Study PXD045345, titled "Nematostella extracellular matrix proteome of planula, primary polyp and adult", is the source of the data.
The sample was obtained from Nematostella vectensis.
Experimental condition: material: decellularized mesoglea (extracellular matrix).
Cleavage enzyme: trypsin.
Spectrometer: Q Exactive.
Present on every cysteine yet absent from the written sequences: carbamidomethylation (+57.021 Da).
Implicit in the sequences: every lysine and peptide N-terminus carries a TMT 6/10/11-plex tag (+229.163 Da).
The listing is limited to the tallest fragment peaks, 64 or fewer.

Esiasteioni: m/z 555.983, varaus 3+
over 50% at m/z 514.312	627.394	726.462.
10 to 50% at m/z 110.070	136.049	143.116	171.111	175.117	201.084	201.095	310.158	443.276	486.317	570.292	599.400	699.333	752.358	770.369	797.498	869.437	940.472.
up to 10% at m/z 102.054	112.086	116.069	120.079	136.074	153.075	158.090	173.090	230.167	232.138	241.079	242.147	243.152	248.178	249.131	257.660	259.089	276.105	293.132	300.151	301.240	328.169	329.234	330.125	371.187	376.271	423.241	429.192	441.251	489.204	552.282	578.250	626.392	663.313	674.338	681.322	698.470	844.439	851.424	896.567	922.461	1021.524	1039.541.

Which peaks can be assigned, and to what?
175.12 = y1; 328.17 = y2; 441.25 = y3; 570.29 = y4; 699.33 = y5; 770.37 = y6; 869.44 = y7; 940.47 = y8; 1039.54 = y9; 329.23 = b1; 443.28 = b2; 514.31 = b3; 627.39 = b4; 726.46 = b5; 797.50 = b6; 896.57 = b7; 158.09 = y1-NH3; 310.16 = y2-H2O; 423.24 = y3-H2O; 552.28 = y4-H2O; 681.32 = y5-H2O; 752.36 = y6-H2O; 851.42 = y7-H2O; 922.46 = y8-H2O; 1021.52 = y9-H2O; 301.24 = a1; 486.32 = a3; 599.40 = a4; 698.47 = a5; 143.12 = internal VA-CO; 171.11 = internal VA; 173.09 = internal AE-CO; 201.08 = internal AE; 241.08 = internal EE-H2O; 242.15 = internal AVA; 259.09 = internal EE; 300.15 = internal VAE; 330.13 = internal AEE; 371.19 = internal AVAE; 429.19 = internal VAEE; 102.05 = imm E; 110.07 = imm H; 112.09 = imm R-NH3; 230.17 = whole tag

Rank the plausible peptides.
- VNAIVAVAEELH[+15.9949]R | fairly high

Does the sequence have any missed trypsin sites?
None were missed.

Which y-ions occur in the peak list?
y1, y2, y3, y4, y5, y6, y7, y8 and y9.

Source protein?
Spectrin beta chain (NEMVEDRAFT_v1g165235, A7S1C0), residues 447 to 459.